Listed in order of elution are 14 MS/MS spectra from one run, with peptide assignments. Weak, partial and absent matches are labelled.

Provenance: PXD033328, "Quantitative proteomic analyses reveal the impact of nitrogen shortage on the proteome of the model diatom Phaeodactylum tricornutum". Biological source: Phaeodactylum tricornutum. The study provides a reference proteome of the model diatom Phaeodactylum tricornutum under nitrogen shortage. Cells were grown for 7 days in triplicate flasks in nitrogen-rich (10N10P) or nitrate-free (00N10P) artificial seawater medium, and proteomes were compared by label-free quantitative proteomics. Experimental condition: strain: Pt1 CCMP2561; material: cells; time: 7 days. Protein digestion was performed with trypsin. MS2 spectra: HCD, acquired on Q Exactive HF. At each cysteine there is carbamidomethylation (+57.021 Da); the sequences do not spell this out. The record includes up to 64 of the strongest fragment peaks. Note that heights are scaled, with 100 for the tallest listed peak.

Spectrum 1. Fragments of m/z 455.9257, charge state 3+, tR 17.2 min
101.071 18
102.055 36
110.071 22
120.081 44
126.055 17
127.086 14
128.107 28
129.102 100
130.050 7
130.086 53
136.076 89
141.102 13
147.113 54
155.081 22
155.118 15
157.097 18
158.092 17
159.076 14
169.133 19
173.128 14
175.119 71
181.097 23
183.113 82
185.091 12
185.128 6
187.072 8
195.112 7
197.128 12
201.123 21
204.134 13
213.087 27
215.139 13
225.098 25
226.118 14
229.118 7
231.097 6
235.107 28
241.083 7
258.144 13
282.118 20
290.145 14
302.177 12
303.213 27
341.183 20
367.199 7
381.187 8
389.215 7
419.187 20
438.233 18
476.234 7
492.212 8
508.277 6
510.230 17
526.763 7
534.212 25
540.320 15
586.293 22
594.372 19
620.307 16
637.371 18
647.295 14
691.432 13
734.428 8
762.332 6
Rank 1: ATAPPPPPPPPK(carb)R (confidence 40%)
Precursor neutral mass: 1364.755 Da
Ion assignments: [(175.119, "y1+"), (540.320, "y4+"), (637.371, "y5+"), (734.428, "y6+"), (341.183, "b4+"), (438.233, "b5+"), (158.092, "y1-NH3+"), (155.081, "b2-H2O+"), (226.118, "b3-H2O+")]

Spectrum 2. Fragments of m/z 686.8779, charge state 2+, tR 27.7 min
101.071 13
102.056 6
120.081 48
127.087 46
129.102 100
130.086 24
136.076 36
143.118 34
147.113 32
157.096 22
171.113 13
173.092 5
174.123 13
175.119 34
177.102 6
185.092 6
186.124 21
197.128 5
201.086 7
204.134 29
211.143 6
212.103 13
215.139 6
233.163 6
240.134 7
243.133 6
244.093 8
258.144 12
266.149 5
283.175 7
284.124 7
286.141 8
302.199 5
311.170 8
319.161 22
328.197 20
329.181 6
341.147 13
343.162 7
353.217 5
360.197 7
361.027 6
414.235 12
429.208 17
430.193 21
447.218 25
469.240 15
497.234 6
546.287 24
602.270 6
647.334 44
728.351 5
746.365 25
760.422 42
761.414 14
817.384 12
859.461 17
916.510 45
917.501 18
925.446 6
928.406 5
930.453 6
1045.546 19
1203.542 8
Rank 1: VGK(carb)EGVITVQDGK (confidence 90%)
PTMs: carbamylation on K3 | Elemental formula: C58H101N17O21 | Matched intensity: 55% | Cleavages seen: 10 of 12 | Precursor neutral mass: 1371.741 Da
Ion assignments: [(147.113, "y1+"), (204.134, "y2+"), (319.161, "y3+"), (447.218, "y4+"), (546.287, "y5+"), (647.334, "y6+"), (760.422, "y7+"), (916.510, "y9+"), (1045.546, "y10+"), (157.096, "b2+"), (328.197, "b3+"), (414.235, "b8++"), (130.086, "y1-NH3+"), (186.124, "y2-H2O+"), (429.208, "y4-H2O+"), (430.193, "y4-NH3+"), (311.170, "b3-NH3+"), (497.234, "b5-NH3+"), (129.102, "a2+"), (197.128, "int. IT-H2O"), (215.139, "int. IT"), (244.093, "int. QD"), (286.141, "int. EGV"), (329.181, "int. TVQ"), (343.162, "int. VQD"), (101.071, "immonium Q"), (102.056, "immonium E")]

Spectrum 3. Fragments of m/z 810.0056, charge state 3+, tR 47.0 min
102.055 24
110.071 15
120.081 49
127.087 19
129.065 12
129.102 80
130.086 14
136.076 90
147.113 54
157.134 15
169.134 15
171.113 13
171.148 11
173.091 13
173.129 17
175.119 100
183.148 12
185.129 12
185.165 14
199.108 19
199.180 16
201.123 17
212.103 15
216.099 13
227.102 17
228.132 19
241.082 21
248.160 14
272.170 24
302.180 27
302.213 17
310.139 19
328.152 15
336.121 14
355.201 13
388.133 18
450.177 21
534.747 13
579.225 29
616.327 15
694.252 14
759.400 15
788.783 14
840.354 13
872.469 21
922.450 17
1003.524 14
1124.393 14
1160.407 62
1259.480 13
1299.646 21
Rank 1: STM(ox)INYNPETVSTDYDECDR selected as M+2 (confidence 85%)
PTMs: oxidation on M3 | Elemental formula: C98H148N26O42S2 | Matched intensity: 35% | Cleavages seen: 8 of 19 | Precursor neutral mass: 2426.995 Da (M+2 peak)
Ion assignments: [(175.119, "y1+"), (450.177, "y3+"), (579.225, "y4+"), (694.252, "y5+"), (1160.407, "y9+"), (1259.480, "y10+"), (336.121, "b3+"), (840.354, "b7+"), (310.139, "int. PET-H2O"), (328.152, "int. PET"), (102.055, "immonium E"), (136.076, "immonium Y")]

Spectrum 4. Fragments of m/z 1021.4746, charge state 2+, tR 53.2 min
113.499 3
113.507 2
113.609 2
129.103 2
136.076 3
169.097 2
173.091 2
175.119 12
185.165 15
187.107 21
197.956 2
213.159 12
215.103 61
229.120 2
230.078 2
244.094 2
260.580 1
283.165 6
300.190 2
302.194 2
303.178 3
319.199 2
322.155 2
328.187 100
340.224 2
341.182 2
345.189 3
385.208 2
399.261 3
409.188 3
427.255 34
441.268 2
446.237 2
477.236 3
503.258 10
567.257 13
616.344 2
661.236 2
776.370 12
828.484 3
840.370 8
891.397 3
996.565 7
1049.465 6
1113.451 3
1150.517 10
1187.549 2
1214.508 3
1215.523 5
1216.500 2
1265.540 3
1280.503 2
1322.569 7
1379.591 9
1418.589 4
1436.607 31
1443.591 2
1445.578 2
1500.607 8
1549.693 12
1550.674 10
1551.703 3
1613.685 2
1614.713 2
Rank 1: DVIVIGGGDTGTDCIGTSM(ox)R selected as M+2 (confidence 99%)
PTMs: oxidation on M19 | Elemental formula: C81H138N24O33S2 | Matched intensity: 82% | Cleavages seen: 11 of 19 | Precursor neutral mass: 2040.935 Da (M+2 peak)
Ion assignments: [(175.119, "y1+"), (322.155, "y2+"), (409.188, "y3+"), (567.257, "y5+"), (840.370, "y7+"), (1214.508, "y11+"), (1443.591, "y14+"), (1500.607, "y15+"), (1613.685, "y16+"), (215.103, "b2+"), (328.187, "b3+"), (427.255, "b4+"), (345.189, "y3-CH4SO+"), (446.237, "y4-CH4SO+"), (503.258, "y5-CH4SO+"), (616.344, "y6-CH4SO+"), (776.370, "y7-CH4SO+"), (891.397, "y8-CH4SO+"), (1049.465, "y10-CH4SO+"), (1150.517, "y11-CH4SO+"), (1265.540, "y12-CH4SO+"), (1322.569, "y13-CH4SO+"), (1379.591, "y14-CH4SO+"), (1436.607, "y15-CH4SO+"), (1549.693, "y16-CH4SO+"), (187.107, "a2+"), (300.190, "a3+"), (399.261, "a4+"), (185.165, "int. VI-CO"), (213.159, "int. VI"), (230.078, "int. GGD")]

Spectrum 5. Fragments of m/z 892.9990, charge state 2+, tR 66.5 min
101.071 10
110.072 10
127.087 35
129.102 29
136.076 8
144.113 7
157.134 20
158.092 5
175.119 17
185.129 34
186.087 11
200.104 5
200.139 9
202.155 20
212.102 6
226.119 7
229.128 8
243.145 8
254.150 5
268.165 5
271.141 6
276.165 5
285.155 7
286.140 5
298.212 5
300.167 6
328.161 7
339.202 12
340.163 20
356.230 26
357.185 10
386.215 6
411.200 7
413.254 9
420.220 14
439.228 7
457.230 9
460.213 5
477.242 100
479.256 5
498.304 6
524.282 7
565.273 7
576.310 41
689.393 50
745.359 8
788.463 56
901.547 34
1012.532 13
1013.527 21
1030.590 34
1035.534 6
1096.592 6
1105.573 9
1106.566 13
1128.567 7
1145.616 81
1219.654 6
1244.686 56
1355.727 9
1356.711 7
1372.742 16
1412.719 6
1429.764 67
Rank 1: IAK(carb)GQVDEIVLVGGSTR (confidence 90%)
PTMs: carbamylation on K3 | Elemental formula: C76H133N23O26 | Matched intensity: 70% | Cleavages seen: 14 of 16 | Precursor neutral mass: 1783.983 Da
Ion assignments: [(175.119, "y1+"), (276.165, "y2+"), (420.220, "y4+"), (477.242, "y5+"), (576.310, "y6+"), (689.393, "y7+"), (788.463, "y8+"), (901.547, "y9+"), (1030.590, "y10+"), (1145.616, "y11+"), (1244.686, "y12+"), (1372.742, "y13+"), (1429.764, "y14+"), (185.129, "b2+"), (356.230, "b3+"), (413.254, "b4+"), (1096.592, "b10+"), (158.092, "y1-NH3+"), (460.213, "y5-NH3+"), (1355.727, "y13-NH3+"), (339.202, "b3-NH3+"), (524.282, "b5-NH3+"), (157.134, "a2+"), (186.087, "int. GQ"), (229.128, "int. K(carb)G"), (243.145, "int. AK(carb)"), (285.155, "int. GQV"), (300.167, "int. AK(carb)G"), (357.185, "int. K(carb)GQ"), (457.230, "int. VDEI"), (101.071, "immonium Q")]

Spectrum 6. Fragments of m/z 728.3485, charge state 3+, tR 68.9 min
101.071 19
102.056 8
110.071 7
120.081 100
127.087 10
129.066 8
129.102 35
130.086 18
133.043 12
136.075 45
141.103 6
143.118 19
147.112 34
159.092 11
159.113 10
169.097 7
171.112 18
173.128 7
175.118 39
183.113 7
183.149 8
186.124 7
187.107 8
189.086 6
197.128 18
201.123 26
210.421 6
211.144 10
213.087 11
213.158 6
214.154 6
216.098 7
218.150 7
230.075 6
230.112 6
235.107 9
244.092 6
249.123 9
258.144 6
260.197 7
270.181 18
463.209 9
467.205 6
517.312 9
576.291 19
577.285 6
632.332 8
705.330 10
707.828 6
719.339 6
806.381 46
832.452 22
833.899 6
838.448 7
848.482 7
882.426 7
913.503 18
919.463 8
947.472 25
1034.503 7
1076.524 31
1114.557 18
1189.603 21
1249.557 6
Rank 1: QLADATEGFSGADITEICQR selected as M+1 (confidence 90%)
PTMs: only the fixed ones | Elemental formula: C90H144N26O35S | Matched intensity: 32% | Cleavages seen: 7 of 19 | Precursor neutral mass: 2182.024 Da (M+1 peak)
Ion assignments: [(175.118, "y1+"), (463.209, "y3+"), (576.291, "y4+"), (705.330, "y5+"), (806.381, "y6+"), (919.463, "y7+"), (1034.503, "y8+"), (101.071, "a1+"), (214.154, "a2+"), (216.098, "int. SGA"), (244.092, "int. GAD"), (102.056, "immonium E"), (120.081, "immonium F"), (133.043, "immonium C(cam)")]

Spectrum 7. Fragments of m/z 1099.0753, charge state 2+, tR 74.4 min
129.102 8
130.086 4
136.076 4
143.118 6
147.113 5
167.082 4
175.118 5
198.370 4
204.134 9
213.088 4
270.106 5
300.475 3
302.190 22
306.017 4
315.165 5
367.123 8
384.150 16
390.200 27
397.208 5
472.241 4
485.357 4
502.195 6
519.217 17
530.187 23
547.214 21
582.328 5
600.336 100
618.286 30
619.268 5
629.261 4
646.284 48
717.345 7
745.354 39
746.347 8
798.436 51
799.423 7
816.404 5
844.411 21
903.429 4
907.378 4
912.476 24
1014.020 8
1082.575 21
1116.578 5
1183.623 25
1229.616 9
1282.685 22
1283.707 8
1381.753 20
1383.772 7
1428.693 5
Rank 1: AVPN(deam)GNYVVVTGINPTPLGEGK (confidence 60%) / AVPNGN(deam)YVVVTGINPTPLGEGK (confidence 30%)
Precursor neutral mass: 2196.136 Da
Ion assignments, assuming the first: [(147.113, "y1+"), (204.134, "y2+"), (390.200, "y4+"), (600.336, "y6+"), (798.436, "y8+"), (912.476, "y9+"), (1082.575, "y11+"), (1183.623, "y12+"), (1282.685, "y13+"), (1381.753, "y14+"), (1014.020, "y20++"), (816.404, "b8+"), (129.102, "y1-H2O+"), (130.086, "y1-NH3+"), (315.165, "y3-H2O+"), (582.328, "y6-H2O+"), (143.118, "a2+"), (213.088, "int. PN(deam)"), (270.106, "int. PN(deam)G"), (384.150, "int. PN(deam)GN"), (397.208, "int. PLGE"), (547.214, "int. PN(deam)GNY"), (646.284, "int. PN(deam)GNYV"), (136.076, "immonium Y")]

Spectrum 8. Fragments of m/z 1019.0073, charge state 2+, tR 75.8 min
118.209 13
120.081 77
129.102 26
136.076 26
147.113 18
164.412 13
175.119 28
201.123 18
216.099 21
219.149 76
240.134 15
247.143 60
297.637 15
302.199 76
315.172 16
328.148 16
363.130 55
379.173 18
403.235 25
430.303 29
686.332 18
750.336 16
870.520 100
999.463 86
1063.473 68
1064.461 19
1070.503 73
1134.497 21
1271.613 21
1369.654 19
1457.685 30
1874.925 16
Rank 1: FVVGLGETVAPTDIEEGM(ox)R selected as M+1 (confidence 90%)
PTMs: oxidation on M18 | Elemental formula: C88H142N22O31S | Matched intensity: 41% | Cleavages seen: 7 of 18 | Precursor neutral mass: 2036.000 Da (M+1 peak)
Ion assignments: [(175.119, "y1+"), (379.173, "y3+"), (750.336, "y6+"), (1063.473, "y9+"), (1134.497, "y10+"), (247.143, "b2+"), (403.235, "b4+"), (1070.503, "y10-CH4SO+"), (219.149, "a2+"), (120.081, "immonium F")]

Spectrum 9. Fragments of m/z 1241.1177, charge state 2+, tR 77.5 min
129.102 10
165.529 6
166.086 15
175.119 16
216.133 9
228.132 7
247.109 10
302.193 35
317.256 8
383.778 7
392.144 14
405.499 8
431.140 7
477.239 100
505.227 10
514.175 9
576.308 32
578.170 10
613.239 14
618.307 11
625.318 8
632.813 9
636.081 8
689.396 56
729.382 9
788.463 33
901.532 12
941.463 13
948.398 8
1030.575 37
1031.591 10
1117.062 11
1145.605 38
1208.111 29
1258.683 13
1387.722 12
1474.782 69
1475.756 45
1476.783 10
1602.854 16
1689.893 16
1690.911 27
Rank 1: VM(ox)EDADLSKSEIDEIVLVGGSTR selected as M+2 (confidence 99%)
PTMs: oxidation on M2 | Elemental formula: C103H175N27O41S | Matched intensity: 65% | Cleavages seen: 14 of 22 | Precursor neutral mass: 2480.221 Da (M+2 peak)
Ion assignments: [(175.119, "y1+"), (477.239, "y5+"), (576.308, "y6+"), (689.396, "y7+"), (788.463, "y8+"), (901.532, "y9+"), (1030.575, "y10+"), (1145.605, "y11+"), (1258.683, "y12+"), (1387.722, "y13+"), (1474.782, "y14+"), (1602.854, "y15+"), (1689.893, "y16+"), (1117.062, "y21++"), (247.109, "b2+"), (729.382, "y14-NH3++"), (613.239, "b6-CH4SO+"), (1208.111, "precursor-CH4SO++"), (216.133, "int. SK"), (431.140, "int. EDAD")]

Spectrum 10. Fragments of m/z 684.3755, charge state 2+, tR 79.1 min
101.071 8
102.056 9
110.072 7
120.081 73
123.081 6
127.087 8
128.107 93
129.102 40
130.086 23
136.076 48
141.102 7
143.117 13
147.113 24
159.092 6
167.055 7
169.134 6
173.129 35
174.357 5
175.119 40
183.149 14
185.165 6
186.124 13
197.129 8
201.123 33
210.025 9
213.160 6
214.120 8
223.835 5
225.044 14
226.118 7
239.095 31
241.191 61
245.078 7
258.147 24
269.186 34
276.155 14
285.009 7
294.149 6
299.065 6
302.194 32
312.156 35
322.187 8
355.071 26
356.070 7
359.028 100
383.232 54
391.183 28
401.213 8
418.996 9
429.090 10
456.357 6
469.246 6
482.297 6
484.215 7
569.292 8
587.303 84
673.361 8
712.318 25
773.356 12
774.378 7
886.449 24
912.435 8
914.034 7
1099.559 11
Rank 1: (ac)-IINVIGEPVDEK (confidence 90%)
PTMs: acetylation on the N-terminus | Elemental formula: C61H102N14O21 | Matched intensity: 45% | Cleavages seen: 8 of 11 | Precursor neutral mass: 1366.736 Da
Ion assignments: [(147.113, "y1+"), (276.155, "y2+"), (391.183, "y3+"), (587.303, "y5+"), (773.356, "y7+"), (886.449, "y8+"), (1099.559, "y10+"), (269.186, "b2+"), (383.232, "b3+"), (482.297, "b4+"), (129.102, "y1-H2O+"), (130.086, "y1-NH3+"), (258.147, "y2-H2O+"), (569.292, "y5-H2O+"), (128.107, "a1+"), (241.191, "a2+"), (312.156, "int. PVD"), (102.056, "immonium E")]

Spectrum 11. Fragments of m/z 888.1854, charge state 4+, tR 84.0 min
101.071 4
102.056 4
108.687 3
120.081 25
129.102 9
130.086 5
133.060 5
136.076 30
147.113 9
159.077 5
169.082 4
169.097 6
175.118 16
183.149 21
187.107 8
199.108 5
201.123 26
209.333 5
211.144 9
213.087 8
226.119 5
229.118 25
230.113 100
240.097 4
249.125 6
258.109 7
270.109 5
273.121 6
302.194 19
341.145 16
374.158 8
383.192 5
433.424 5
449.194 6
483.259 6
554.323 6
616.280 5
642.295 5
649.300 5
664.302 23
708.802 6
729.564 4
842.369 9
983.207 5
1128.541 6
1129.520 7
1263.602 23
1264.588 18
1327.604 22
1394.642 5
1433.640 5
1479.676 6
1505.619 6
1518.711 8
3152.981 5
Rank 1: DIAPTVTWGTSPQDVAPITGNVPM(ox)IQAEGHDASR selected as M+2 (confidence 55%)
Precursor neutral mass: 3548.712 Da (M+2 peak)
Ion assignments: [(175.118, "y1+"), (642.295, "y6+"), (842.369, "y8+"), (1327.604, "y12+"), (664.302, "y12++"), (229.118, "b2+"), (1263.602, "y12-CH4SO+"), (201.123, "a2+"), (240.097, "int. AEG-H2O"), (258.109, "int. AEG"), (341.145, "int. PQD"), (383.192, "int. DVAP"), (101.071, "immonium Q"), (102.056, "immonium E")]

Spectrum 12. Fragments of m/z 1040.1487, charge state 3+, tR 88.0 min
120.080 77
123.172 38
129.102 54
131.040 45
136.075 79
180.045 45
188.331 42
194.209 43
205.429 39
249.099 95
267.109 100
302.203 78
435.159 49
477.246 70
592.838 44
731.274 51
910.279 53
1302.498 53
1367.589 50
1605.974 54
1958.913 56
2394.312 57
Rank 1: EHGEPLFSSHM(ox)LDLSEESLEENIGICK selected as M+2 (confidence 60%)
Precursor neutral mass: 3117.424 Da (M+2 peak)
Ion assignments: [(477.246, "y4+"), (267.109, "b2+"), (129.102, "y1-H2O+"), (249.099, "b2-H2O+"), (435.159, "b4-H2O+"), (120.080, "immonium F")]

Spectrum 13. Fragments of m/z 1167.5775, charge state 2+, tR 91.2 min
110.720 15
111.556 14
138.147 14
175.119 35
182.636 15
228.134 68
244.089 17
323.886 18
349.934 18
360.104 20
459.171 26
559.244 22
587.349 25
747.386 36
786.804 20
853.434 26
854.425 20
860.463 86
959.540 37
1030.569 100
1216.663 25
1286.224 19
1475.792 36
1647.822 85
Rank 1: VQDDEVGDGTTSVAVLCGELLR selected as M+1 (confidence 90%)
PTMs: only the fixed ones | Elemental formula: C96H161N27O38S | Matched intensity: 73% | Cleavages seen: 10 of 21 | Precursor neutral mass: 2333.140 Da (M+1 peak)
Ion assignments: [(175.119, "y1+"), (587.349, "y5+"), (747.386, "y6+"), (860.463, "y7+"), (959.540, "y8+"), (1030.569, "y9+"), (1216.663, "y11+"), (1475.792, "y14+"), (1647.822, "y16+"), (228.134, "b2+"), (360.104, "int. DDE"), (459.171, "int. DDEV")]

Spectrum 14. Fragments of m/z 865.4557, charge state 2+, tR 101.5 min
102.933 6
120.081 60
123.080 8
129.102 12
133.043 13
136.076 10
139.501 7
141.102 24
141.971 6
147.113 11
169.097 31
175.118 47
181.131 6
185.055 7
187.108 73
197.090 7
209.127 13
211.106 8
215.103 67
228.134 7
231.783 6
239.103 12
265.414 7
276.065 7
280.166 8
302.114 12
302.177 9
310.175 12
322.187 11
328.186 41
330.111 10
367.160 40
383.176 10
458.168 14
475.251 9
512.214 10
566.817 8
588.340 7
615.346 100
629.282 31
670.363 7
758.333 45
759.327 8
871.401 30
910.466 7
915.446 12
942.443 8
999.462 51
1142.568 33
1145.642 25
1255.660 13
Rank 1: (ac)-TALFLNLANDPTIER (confidence 85%)
PTMs: acetylation on the N-terminus | Elemental formula: C77H124N20O25 | Matched intensity: 48% | Cleavages seen: 7 of 14 | Precursor neutral mass: 1728.897 Da
Ion assignments: [(175.118, "y1+"), (615.346, "y5+"), (915.446, "y8+"), (1142.568, "y10+"), (1255.660, "y11+"), (215.103, "b2+"), (328.186, "b3+"), (475.251, "b4+"), (588.340, "b5+"), (197.090, "b2-H2O+"), (310.175, "b3-H2O+"), (187.108, "a2+"), (228.134, "int. LN"), (120.081, "immonium F")]